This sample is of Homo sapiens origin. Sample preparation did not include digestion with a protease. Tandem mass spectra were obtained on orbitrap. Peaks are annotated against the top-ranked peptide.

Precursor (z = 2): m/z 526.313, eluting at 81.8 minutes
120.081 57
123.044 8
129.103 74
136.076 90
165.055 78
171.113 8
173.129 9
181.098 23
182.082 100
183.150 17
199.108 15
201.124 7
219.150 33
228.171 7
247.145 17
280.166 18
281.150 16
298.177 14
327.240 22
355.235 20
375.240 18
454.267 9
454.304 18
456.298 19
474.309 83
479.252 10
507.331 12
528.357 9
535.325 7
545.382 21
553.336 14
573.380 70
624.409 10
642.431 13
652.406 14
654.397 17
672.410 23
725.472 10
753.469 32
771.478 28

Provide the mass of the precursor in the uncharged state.
(m/z − 1.00728) × 2 = 1050.611 Da.

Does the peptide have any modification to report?
The answer is no.

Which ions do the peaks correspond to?
120.081 [F immonium], 136.076 [Y immonium], 171.113 [internal PT-CO], 173.129 [internal TV-CO], 181.098 [internal PT-H2O], 182.082 [y1], 199.108 [internal PT], 201.124 [internal TV], 219.150 [a2], 228.171 [internal VK], 247.145 [b2], 280.166 [internal VPT-H2O], 281.150 [y2], 298.177 [internal VPT], 327.240 [internal VKV], 375.240 [b3], 456.298 [b4-H2O], 474.309 [b4], 479.252 [y4], 545.382 [a5], 573.380 [b5], 753.469 [b7-H2O], 771.478 [b7]

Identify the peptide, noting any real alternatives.
FVKVVPTVY
Estimated probability: 0.99

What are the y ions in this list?
y1, y2 and y4.